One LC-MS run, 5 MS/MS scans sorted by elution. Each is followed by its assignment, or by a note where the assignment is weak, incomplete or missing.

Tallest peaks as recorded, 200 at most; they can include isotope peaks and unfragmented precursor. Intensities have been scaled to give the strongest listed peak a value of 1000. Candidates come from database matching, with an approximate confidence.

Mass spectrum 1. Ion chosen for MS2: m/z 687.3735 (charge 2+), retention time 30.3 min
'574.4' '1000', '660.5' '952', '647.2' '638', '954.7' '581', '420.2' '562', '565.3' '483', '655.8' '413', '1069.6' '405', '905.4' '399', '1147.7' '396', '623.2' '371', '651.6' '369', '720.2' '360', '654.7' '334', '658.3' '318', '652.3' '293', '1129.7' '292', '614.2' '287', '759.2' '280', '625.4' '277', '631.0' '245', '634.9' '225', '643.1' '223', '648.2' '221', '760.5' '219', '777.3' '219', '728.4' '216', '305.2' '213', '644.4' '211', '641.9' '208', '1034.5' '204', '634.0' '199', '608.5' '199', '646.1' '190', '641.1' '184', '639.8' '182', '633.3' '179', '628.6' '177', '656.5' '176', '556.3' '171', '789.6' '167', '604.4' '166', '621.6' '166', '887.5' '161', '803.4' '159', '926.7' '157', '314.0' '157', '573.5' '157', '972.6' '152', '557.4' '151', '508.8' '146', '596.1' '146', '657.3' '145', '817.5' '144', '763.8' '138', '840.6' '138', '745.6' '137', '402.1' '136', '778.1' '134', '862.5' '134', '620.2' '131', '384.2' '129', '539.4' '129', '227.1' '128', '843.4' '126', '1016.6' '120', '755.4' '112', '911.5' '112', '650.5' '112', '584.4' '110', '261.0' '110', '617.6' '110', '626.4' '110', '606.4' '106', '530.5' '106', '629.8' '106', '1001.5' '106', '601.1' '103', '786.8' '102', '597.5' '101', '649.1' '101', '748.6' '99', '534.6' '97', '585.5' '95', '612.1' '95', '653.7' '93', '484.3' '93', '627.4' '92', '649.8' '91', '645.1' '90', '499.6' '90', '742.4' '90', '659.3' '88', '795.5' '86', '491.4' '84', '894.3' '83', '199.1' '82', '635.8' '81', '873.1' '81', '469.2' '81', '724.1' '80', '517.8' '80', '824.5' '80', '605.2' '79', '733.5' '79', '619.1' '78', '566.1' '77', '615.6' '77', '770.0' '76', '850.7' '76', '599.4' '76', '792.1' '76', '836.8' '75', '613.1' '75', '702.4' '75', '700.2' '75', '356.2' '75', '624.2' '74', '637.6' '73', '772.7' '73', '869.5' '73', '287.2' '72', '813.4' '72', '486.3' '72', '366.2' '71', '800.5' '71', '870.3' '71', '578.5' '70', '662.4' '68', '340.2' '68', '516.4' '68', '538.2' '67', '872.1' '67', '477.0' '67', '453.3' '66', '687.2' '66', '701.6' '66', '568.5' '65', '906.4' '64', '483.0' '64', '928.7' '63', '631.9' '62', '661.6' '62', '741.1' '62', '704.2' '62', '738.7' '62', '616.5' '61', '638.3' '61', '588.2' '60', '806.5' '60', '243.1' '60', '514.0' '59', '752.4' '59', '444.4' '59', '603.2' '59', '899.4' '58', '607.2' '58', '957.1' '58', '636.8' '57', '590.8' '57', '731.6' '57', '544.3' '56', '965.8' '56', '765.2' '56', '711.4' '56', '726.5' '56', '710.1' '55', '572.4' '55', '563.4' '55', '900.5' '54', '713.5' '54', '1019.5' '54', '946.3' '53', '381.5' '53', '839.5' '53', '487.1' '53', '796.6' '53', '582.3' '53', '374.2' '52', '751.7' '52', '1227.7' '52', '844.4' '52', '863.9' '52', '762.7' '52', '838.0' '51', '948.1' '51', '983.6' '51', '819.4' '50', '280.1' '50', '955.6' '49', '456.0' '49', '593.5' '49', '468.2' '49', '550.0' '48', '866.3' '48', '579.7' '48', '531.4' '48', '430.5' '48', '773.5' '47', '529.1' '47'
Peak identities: y3+ (305.2) | y4+ (420.2) | y5+ (614.2) | y6+ (777.3) | y7+ (905.4) | y8+ (1034.5) | y9+ (1147.7) | y9++ (574.4) | y10++ (631.0) | b2+ (227.1) | b3+ (340.2) | b4+ (469.2) | b5+ (597.5) | b6+ (760.5) | b7+ (954.7) | b8+ (1069.6) | b10+ (1227.7) | b6-H2O+ (742.4) | a2+ (199.1) | y6+ isotope (778.1) | y7+ isotope (906.4) | b7+ isotope (955.6)
Peptide call: LILEKYH[Carbamidomethyl]DGTK [very low, 35%] or LILEK[Carbamidomethyl]YHDGTK [very low, 35%] or another sequence or form [very low, 30%]

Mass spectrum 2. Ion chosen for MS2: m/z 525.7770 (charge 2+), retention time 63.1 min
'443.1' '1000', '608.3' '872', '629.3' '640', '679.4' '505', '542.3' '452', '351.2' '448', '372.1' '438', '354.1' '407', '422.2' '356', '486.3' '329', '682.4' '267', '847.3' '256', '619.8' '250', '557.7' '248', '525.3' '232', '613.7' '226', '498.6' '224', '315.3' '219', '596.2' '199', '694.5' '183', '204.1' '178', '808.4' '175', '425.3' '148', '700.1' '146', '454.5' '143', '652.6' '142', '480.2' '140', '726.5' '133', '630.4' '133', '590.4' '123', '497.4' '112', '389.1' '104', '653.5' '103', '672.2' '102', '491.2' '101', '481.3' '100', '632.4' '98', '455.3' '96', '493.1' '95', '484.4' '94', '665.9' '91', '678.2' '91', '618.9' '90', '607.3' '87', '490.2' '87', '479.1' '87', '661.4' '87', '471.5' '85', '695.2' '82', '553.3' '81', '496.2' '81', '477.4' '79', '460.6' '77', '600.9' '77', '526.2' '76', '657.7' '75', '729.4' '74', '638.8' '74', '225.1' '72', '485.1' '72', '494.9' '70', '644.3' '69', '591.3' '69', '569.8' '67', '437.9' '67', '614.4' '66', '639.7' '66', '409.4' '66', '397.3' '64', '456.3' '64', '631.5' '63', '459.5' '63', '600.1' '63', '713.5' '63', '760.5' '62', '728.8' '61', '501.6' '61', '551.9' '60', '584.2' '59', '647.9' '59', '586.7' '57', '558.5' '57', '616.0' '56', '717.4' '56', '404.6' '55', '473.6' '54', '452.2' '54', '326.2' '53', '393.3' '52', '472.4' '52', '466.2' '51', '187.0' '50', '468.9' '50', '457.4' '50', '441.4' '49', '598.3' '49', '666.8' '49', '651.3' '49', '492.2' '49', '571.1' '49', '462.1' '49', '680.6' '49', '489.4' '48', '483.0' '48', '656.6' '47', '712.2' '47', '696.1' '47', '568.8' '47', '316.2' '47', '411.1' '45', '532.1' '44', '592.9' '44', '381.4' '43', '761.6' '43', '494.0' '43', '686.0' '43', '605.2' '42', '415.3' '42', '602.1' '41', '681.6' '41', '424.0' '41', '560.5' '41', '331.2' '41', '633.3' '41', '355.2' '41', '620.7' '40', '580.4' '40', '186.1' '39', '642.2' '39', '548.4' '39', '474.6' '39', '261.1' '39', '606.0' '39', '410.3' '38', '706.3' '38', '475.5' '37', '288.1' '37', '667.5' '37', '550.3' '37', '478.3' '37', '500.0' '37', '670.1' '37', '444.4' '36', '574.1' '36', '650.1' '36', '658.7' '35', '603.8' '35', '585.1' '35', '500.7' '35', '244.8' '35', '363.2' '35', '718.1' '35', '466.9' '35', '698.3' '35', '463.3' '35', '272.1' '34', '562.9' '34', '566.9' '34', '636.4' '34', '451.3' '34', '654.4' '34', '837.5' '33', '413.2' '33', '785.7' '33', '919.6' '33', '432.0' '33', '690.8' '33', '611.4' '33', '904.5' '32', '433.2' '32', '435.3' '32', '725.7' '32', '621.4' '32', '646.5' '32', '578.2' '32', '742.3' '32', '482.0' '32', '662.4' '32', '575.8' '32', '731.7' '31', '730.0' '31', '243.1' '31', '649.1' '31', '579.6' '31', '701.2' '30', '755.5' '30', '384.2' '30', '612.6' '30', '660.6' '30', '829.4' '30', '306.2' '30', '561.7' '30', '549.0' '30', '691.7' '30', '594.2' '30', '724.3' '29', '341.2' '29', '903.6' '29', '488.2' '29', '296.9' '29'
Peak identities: y2+ (204.1) | y3+ (351.2) | y4+ (422.2) | y6+ (608.3) | y7+ (679.4) | y8+ (808.4) | b2+ (243.1) | b3+ (372.1) | b4+ (443.1) | b5+ (542.3) | b6+ (629.3) | b8+ (847.3) | y5-H2O+ (491.2) | b2-H2O+ (225.1) | b3-H2O+ (354.1) | b7-H2O+ (682.4) | b3-H2O+ isotope (355.2) | b6+ isotope (630.4) | y7+ isotope (680.6)
Peptide call: [Formyl]-LTEAVSAFGK [high, 90%]
Error: +0.1 ppm
Share of listed intensity explained: 36%

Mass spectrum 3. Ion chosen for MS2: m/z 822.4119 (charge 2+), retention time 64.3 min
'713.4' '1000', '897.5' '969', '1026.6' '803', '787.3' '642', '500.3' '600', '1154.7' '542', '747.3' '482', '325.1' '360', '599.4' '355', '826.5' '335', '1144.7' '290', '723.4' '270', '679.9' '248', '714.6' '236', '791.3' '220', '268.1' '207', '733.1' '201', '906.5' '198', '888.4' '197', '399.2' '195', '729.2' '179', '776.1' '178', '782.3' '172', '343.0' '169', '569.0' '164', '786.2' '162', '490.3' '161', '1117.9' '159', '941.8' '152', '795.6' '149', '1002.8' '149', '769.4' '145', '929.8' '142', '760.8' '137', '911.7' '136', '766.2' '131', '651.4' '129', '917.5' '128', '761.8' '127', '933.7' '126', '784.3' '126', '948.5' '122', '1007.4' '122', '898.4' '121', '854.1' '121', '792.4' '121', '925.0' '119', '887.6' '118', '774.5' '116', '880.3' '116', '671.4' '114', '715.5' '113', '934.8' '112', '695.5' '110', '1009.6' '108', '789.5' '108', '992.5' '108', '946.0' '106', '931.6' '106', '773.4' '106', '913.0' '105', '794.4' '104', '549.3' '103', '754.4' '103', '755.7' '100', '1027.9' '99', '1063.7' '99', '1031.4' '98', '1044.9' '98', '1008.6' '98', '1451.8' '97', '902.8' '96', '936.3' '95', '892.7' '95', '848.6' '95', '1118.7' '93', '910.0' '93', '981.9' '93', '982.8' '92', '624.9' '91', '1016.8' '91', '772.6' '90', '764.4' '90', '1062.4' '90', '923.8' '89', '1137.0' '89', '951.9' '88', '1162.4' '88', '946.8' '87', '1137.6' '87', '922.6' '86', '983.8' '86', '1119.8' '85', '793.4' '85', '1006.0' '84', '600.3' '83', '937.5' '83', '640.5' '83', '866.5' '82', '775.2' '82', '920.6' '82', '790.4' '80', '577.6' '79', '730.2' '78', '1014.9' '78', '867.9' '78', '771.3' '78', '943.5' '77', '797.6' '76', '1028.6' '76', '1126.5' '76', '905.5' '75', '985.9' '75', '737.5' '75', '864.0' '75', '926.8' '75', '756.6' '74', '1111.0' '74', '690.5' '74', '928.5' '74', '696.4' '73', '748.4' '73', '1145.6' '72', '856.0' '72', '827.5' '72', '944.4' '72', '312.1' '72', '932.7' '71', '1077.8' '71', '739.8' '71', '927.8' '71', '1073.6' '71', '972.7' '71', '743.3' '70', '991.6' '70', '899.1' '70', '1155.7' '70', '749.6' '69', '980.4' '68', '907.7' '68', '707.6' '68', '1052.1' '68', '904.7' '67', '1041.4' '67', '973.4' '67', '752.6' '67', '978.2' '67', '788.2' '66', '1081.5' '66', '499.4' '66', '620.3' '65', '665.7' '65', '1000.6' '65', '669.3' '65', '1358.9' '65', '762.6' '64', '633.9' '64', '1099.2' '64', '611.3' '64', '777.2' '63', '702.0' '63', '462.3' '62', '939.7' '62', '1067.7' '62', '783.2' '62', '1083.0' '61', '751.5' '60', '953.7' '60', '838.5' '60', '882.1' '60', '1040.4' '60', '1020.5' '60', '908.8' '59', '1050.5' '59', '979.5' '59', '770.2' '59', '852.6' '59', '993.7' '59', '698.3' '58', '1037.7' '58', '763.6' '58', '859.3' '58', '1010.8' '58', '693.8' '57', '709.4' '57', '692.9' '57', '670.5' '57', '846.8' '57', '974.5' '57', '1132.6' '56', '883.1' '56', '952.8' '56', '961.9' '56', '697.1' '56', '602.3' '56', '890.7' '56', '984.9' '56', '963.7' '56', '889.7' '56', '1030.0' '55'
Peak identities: y2+ (312.1) | y3+ (399.2) | y4+ (500.3) | y5+ (599.4) | y6+ (713.4) | y7+ (826.5) | y8+ (897.5) | y9+ (1026.6) | y10+ (1154.7) | y11++ (651.4) | y12++ (679.9) | y13++ (723.4) | b4+ (343.0) | b5+ (490.3) | b7+ (747.3) | b3-H2O+ (268.1) | b4-H2O+ (325.1) | a5+ (462.3) | b7+ isotope (748.4) | y7+ isotope (827.5) | y8+ isotope (898.4) | y10+ isotope (1155.7)
Peptide call: [Formyl]-GLSGFQEALNVTSHR [high, 85%] or another sequence or form [very low, 15%]
Error: +1.8 ppm
Share of listed intensity explained: 31%

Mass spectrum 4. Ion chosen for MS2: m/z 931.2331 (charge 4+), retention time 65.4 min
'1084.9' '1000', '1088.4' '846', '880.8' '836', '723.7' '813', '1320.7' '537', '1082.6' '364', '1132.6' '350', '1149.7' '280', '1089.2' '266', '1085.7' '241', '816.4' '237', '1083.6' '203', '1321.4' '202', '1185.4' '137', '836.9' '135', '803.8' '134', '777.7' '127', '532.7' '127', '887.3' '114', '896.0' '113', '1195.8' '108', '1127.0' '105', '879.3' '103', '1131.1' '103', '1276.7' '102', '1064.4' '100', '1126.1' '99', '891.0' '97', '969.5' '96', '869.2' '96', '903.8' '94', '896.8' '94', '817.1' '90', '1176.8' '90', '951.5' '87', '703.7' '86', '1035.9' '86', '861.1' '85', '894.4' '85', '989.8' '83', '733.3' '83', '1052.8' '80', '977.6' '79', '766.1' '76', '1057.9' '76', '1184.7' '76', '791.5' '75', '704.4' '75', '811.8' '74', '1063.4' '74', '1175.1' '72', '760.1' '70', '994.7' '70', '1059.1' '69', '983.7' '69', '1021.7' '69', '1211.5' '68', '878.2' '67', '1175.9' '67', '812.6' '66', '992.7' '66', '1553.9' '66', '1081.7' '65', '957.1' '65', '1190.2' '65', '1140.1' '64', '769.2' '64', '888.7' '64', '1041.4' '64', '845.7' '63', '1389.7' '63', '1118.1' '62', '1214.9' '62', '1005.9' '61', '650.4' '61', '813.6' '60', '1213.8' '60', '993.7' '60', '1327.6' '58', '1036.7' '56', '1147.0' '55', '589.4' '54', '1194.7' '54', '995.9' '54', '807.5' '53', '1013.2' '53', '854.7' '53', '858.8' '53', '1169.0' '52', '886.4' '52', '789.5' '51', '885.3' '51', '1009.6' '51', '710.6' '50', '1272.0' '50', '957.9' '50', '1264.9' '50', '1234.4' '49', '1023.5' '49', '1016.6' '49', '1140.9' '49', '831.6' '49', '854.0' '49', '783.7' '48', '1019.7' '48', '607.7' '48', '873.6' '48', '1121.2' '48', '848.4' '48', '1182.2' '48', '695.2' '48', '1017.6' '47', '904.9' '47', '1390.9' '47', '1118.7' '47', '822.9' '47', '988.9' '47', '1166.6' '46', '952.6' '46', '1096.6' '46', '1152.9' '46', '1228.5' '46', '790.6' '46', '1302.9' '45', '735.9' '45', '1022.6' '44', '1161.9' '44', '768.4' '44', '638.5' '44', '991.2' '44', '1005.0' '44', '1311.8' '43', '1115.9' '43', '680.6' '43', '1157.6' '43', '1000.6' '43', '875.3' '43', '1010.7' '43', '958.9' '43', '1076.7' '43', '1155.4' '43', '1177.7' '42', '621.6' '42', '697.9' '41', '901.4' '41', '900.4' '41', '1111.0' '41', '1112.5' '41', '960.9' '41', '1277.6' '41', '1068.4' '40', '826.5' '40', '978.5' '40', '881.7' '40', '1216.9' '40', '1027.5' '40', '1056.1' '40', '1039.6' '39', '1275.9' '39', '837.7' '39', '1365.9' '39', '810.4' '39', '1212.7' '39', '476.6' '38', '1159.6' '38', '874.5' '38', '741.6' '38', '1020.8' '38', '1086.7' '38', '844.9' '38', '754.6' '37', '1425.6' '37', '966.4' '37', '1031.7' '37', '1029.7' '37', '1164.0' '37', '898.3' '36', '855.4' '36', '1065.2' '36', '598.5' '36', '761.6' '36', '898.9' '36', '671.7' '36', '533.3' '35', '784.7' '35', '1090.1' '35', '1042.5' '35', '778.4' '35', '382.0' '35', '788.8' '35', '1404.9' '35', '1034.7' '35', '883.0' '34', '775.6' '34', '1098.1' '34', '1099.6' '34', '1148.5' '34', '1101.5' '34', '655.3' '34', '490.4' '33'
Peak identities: y21++ (1035.9) | y22++ (1084.9) | y22+++ (723.7) | b9+ (969.5) | b10+ (1082.6) | b15++ (777.7) | b9-H2O+ (951.5) | y18++ or y27+++ (880.8) | b9-H2O+ isotope (952.6) | b10+ isotope (1083.6)
Peptide call: HINDSPFGTLPSSAEPPLTALRPGGSEPPGLPTTGPR with an M+1 precursor [low, 60%] or another sequence or form [low, 40%]

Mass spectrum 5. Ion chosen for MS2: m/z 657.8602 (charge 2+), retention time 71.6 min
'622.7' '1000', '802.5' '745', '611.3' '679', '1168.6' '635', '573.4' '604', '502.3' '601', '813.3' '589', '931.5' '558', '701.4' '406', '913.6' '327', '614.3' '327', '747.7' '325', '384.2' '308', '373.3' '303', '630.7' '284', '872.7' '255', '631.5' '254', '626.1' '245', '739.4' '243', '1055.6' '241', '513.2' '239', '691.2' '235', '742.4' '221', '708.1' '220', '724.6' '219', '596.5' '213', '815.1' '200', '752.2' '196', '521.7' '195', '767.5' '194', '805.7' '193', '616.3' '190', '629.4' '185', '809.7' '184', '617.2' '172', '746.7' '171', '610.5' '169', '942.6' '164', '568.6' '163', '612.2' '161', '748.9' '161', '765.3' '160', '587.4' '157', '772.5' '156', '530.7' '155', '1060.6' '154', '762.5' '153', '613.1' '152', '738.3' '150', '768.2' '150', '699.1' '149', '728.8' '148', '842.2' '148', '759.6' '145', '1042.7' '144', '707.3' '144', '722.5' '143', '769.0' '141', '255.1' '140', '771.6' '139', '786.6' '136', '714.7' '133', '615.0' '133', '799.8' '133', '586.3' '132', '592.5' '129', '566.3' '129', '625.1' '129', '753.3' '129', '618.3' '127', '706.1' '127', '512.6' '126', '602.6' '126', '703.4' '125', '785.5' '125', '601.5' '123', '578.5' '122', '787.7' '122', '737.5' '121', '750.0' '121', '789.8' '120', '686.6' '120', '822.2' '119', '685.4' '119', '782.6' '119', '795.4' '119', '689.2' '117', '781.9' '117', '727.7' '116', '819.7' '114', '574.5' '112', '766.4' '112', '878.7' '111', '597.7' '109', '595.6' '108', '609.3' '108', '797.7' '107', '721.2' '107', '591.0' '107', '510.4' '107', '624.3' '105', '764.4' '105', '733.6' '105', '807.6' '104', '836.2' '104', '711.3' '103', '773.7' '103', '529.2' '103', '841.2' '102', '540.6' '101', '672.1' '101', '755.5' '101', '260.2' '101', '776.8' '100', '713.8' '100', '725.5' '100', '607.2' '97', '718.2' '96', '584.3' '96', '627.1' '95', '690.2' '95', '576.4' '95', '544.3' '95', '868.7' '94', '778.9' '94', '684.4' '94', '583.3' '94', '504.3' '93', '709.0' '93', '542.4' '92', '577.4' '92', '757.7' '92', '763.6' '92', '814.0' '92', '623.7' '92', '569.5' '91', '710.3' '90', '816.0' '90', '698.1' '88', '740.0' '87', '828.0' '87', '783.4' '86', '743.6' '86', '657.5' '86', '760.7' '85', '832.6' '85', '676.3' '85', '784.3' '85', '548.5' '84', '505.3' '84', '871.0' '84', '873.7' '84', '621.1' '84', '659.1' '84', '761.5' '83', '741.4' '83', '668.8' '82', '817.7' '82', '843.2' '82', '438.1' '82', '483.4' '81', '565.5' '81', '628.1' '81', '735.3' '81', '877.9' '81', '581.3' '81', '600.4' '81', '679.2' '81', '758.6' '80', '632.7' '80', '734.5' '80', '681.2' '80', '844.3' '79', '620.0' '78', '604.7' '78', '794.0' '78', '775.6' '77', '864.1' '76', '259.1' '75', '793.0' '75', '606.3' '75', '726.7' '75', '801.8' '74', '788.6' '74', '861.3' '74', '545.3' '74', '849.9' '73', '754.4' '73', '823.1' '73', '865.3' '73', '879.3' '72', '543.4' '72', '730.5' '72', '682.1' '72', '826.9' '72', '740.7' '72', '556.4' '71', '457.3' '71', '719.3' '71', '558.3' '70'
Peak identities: y2+ (260.2) | y3+ (373.3) | y4+ (502.3) | y5+ (573.4) | y6+ (701.4) | y7+ (802.5) | y8+ (931.5) | y9+ (1060.6) | b2+ (255.1) | b3+ (384.2) | b4+ (513.2) | b5+ (614.3) | b6+ (742.4) | b7+ (813.3) | b9+ (1055.6) | b10+ (1168.6) | y5-NH3+ (556.4) | b7-H2O+ (795.4) | y5+ isotope (574.5) | b6+ isotope (743.6)
Peptide call: [Formyl]-LLEETQAELLK [high, 90%]
Error: -1.5 ppm
Share of listed intensity explained: 22%

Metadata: Species listed for the study: Mus musculus and Rattus norvegicus. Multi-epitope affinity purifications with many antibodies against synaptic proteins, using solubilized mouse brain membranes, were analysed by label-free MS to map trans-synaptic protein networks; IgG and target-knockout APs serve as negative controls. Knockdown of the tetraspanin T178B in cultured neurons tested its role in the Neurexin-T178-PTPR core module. Sample conditions: material: brain membrane fraction; treatment: affinity purification with anti-RTN4R; method: Orbitrap Elite, CID top10. Proteins were digested with trypsin. Fragment m/z values are accurate only to about 0.5.